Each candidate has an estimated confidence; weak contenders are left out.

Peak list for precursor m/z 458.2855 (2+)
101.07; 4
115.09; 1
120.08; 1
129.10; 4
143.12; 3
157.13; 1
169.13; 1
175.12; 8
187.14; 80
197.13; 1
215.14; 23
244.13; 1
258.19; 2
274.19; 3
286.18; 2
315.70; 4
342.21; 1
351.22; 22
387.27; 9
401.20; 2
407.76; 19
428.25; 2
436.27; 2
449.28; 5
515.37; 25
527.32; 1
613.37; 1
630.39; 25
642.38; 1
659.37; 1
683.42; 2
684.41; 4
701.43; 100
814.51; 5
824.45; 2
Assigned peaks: 175.12 [y1], 187.14 [a2], 197.13 [b2-18], 215.14 [b2], 244.13 [int. DK], 258.19 [y4^2], 274.19 [y2], 286.18 [b3], 315.70 [y5^2], 342.21 [y6-18^2], 351.22 [y6^2], 387.27 [y3], 401.20 [b4], 407.76 [y7^2], 428.25 [int. LADK], 449.28 [parent-18^2], 515.37 [y4], 613.37 [y5-17], 630.39 [y5], 642.38 [b6], 683.42 [y6-18], 684.41 [y6-17], 701.43 [y6], 814.51 [y7]
Hits:
1. TLADKLVR 99%
Mods: none; Molecular formula: C40H74N12O12; Precursor mass error: +1.7 ppm; Matched intensity: 94%; Measured neutral mass: 914.556 Da; Residues whose order the peaks leave open: none

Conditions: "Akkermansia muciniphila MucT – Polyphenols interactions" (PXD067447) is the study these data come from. The sample was sourced from Akkermansia muciniphila ATCC BAA-835. Peptides were generated by digestion with trypsin. Which instrument and fragmentation? Orbitrap Exploris 480 and HCD.